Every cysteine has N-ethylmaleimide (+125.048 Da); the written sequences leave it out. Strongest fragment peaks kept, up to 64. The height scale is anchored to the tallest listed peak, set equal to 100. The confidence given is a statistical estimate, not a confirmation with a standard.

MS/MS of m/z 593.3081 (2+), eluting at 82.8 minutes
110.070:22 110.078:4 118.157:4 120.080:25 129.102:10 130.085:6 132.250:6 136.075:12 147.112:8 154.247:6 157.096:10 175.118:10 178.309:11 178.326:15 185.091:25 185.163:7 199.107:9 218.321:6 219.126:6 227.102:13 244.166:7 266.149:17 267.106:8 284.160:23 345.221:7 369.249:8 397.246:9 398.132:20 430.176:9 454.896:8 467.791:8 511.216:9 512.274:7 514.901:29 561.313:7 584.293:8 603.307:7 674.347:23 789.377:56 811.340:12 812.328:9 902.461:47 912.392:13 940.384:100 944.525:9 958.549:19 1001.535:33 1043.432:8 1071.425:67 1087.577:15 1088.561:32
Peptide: PSVLDAEEGIR
Chance of being right: 0.99
Molecular formula: C50H84N14O19 | Theoretical neutral mass: 1184.6037 Da | Precursor mass error: -1.7 ppm | Intensity explained: 38% | Precursor neutral mass: 1184.602 Da | Termini: one end was not made by the enzyme
Peak labels:
mz,ion
789.377,y_7
902.461,y_8
1001.535,y_9
1088.561,y_10
185.091,b_2
284.160,b_3
674.347,y_6
266.149,b_3-H2O
157.096,a_2
175.118,y_1
397.246,b_4
369.249,a_4
584.293,precursor-H2O++
512.274,b_5
603.307,y_5
345.221,y_3

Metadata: Species listed for the study: Yarrowia lipolytica and Rhodotorula toruloides. Sample conditions: strain: IFO0880; material: cells; method: label-free data-dependent acquisition, Orbitrap Fusion Lumos. Proteins were subjected to digestion with trypsin. How were the ions fragmented? By HCD.